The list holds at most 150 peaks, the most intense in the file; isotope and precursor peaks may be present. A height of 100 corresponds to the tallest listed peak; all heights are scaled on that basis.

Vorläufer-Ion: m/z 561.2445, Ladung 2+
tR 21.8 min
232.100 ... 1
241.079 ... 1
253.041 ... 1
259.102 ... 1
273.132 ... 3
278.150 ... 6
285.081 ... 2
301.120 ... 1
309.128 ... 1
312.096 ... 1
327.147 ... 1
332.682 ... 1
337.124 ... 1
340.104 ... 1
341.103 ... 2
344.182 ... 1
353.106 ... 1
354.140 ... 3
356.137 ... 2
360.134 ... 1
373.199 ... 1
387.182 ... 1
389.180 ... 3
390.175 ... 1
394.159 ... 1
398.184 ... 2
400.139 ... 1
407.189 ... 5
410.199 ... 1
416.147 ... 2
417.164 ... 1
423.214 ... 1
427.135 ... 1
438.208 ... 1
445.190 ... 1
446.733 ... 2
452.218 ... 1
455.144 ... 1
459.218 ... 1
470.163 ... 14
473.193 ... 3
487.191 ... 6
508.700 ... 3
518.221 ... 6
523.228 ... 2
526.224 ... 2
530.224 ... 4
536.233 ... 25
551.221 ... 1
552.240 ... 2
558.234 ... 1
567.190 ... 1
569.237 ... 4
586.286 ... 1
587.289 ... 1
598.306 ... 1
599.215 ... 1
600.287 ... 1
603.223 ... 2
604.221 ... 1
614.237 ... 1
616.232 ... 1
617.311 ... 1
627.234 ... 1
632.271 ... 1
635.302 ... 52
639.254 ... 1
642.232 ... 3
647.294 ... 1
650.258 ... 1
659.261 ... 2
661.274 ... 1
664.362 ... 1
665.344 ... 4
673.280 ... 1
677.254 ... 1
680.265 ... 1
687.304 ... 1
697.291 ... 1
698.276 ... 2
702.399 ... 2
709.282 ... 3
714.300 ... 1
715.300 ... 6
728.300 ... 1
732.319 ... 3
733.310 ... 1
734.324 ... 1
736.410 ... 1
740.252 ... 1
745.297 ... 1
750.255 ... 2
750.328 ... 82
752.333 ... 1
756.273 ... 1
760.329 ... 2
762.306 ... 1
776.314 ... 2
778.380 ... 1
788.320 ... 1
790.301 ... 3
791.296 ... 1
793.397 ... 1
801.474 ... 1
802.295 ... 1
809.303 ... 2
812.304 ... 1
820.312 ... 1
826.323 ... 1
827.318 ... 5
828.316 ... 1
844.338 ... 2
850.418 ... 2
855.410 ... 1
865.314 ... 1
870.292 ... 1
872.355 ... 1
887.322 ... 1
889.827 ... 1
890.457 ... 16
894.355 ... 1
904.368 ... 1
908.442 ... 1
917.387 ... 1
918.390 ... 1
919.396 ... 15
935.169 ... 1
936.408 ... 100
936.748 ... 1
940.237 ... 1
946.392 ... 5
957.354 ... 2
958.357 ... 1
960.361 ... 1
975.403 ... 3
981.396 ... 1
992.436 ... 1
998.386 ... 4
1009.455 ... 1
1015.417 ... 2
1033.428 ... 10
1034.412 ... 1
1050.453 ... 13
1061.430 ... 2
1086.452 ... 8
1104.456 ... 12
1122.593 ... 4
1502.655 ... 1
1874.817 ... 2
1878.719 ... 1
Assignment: ANWDVEEMK
Confidence: 99%
Other contenders: -
Formula: C48H72N12O17S
Precursor mass error: -10.2 ppm
Bond coverage: 7 of 8
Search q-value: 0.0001
Source protein: NAD(P)-binding protein (PDIGIT_LOCUS2719, A0A9W4XR56)
Observed mass: 1120.474 Da
Stretches of unproven order: M8-K9
Peak labels:
* 936.408 = y7
* 750.328 = y6
* 635.302 = y5
* 536.233 = y4
* 470.163 = b4-NH3
* 1050.453 = y8
* 1033.428 = y8-NH3
* 278.150 = y2
* 518.221 = y4-H2O
* 715.300 = b6
* 487.191 = b4
* 827.318 = b7-NH3
* 407.189 = y3
* 530.224 = int WDVE
* 569.237 = b5-NH3
* 389.180 = y3-H2O
* 732.319 = y6-H2O
* 698.276 = b6-NH3
* 552.240 = parent-H2O 2+
* 957.354 = b8-H2O
* 844.338 = b7
* 828.316 = b7-NH3 13C
* 958.357 = b8-H2O 13C
* 826.323 = b7-H2O
* 697.291 = b6-H2O
* 733.310 = y6-NH3
* 687.304 = a6

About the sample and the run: Species of origin: Periconia digitata. Recorded for this sample: strain: Y3 (CNCM I-4278); material: mycelium. Protease for the digest: trypsin. Mass spectrometer used: timsTOF Pro.